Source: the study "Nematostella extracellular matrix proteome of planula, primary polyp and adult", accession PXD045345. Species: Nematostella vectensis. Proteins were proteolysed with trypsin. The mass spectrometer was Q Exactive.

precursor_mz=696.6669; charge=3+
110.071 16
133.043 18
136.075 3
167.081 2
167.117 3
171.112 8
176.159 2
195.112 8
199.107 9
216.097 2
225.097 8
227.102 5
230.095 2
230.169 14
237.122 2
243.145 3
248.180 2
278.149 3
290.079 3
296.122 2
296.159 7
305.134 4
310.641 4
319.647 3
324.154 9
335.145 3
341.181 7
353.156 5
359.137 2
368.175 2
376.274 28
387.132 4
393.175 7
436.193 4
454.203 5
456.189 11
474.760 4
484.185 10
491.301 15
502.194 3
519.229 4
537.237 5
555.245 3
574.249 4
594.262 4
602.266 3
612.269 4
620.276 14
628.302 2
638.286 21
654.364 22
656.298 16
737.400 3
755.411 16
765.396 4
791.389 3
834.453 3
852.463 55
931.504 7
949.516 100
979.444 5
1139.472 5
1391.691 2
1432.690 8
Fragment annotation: 110.071 = immonium H; 133.043 = immonium C(cam); 136.075 = immonium Y; 167.117 = internal PP-CO; 171.112 = internal TP-CO; 195.112 = internal PP; 199.107 = internal TP; 216.097 = internal SQ; 225.097 = b_2+; 227.102 = internal PE; 230.169 = cleaved tag; 278.149 = internal TPP-H2O; 290.079 = internal EC[+57.0215]; 296.159 = internal TPP; 319.647 = b_6-H2O++; 324.154 = internal PPE; 335.145 = b_3-H2O+; 353.156 = b_3+; 368.175 = b_7-H2O++; 376.274 = y_1+; 387.132 = internal PEC[+57.0215]; 436.193 = b_4-H2O+; 454.203 = b_4+; 456.189 = internal C[+57.0215]PPT; 484.185 = internal PPEC[+57.0215]; 491.301 = y_2+; 537.237 = b_5-H2O+; 555.245 = b_5+; 574.249 = internal PPTYD; 628.302 = a_6+; 638.286 = b_6-H2O+; 654.364 = y_3+; 656.298 = b_6+; 737.400 = y_4-H2O+; 755.411 = y_4+; 834.453 = y_5-H2O+; 852.463 = y_5+; 931.504 = y_6-H2O+; 949.516 = y_6+; 979.444 = b_9+; 1139.472 = b_10+; 1432.690 = y_10+
Plausible peptides:
1. HSQTTTPPEC[+57.0215]PPTYDK[+229.1629] [99%]
Mods: carbamidomethylation on C10 and a TMT 6/10/11-plex tag on K16 | Formula: C87[13C]4H139N22[15N]O31S | Backbone bonds with an ion: 12 of 15 | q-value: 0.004 | Observed mass: 2086.979 Da | Order not shown by the fragments: H1-S2, P7-E9